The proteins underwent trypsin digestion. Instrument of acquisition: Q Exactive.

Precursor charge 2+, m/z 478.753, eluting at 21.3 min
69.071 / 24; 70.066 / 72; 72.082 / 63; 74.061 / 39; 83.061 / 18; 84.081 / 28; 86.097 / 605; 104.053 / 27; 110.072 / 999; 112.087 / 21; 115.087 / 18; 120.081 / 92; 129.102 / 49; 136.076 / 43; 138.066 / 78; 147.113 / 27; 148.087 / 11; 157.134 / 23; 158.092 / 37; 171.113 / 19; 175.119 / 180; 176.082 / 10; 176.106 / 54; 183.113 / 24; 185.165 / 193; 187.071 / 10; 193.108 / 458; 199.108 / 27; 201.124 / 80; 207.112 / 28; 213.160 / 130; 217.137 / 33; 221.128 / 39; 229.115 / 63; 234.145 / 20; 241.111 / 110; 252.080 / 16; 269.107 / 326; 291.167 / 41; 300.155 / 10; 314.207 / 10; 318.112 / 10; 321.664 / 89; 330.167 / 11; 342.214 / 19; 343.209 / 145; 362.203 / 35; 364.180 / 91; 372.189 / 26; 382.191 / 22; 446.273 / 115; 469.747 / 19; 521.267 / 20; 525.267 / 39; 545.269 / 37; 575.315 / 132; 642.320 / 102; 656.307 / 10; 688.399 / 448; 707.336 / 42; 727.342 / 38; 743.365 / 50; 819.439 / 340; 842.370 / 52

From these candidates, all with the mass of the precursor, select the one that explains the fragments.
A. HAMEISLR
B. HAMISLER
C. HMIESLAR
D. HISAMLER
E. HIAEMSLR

Choose C, HMIESLAR. Matched b and y fragment ions: 2 for A, 2 for B, 7 for C, 2 for D and 2 for E.

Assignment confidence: high, 99%
Peak assignments:
  86.097 imm. L/I
  104.053 imm. M
  110.072 imm. H
  112.087 imm. R-NH3
  158.092 y1-NH3
  175.119 y1
  183.113 SL-H2O internal
  201.124 SL internal
  241.111 a2
  269.107 b2
  330.167 IES internal
  342.214 y3-NH3
  364.180 b3-H2O
  382.191 b3
  446.273 y4
  469.747 p-H2O²⁺
  575.315 y5
  688.399 y6
  819.439 y7
Another precursor seems to contribute: IDAMYAGSK (2+), giving y1 147.113, y2 234.145, y3 291.167, b3 300.155, y4 362.203, y5 525.267, y6 656.307, y7 727.342, y8 842.370